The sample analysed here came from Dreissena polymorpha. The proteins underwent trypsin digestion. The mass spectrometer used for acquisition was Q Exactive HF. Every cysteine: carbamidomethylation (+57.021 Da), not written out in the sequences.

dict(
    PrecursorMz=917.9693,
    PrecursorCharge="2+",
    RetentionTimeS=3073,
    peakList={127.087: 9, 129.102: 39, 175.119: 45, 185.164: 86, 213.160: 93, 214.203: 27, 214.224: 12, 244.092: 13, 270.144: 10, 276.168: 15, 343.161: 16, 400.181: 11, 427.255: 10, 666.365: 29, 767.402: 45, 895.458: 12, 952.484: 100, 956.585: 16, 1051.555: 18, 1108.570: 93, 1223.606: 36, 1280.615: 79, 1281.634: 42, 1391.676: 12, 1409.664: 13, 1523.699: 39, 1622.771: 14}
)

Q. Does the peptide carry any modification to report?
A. Yes (deamidation on N7).

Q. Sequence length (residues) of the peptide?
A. A total of 18 residues.

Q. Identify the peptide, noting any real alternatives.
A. VIVDQGN(+0.98)GVGQTGGYITR
Match confidence: near certain
Runners-up: nothing close

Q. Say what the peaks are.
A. 175.119 = y1 | 185.164 = a2 | 213.160 = b2 | 244.092 = DQ internal | 276.168 = y2 | 343.161 = VDQ internal | 400.181 = VDQG internal | 427.255 = b4 | 666.365 = y6 | 767.402 = y7 | 895.458 = y8 | 952.484 = y9 | 1051.555 = y10 | 1108.570 = y11 | 1223.606 = y12 | 1280.615 = y13 | 1391.676 = y14-NH3 | 1523.699 = y15 | 1622.771 = y16

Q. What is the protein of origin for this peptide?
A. Synaptosomal-associated protein (DPMN_102075, A0A9D4LK13), residues 120 to 137.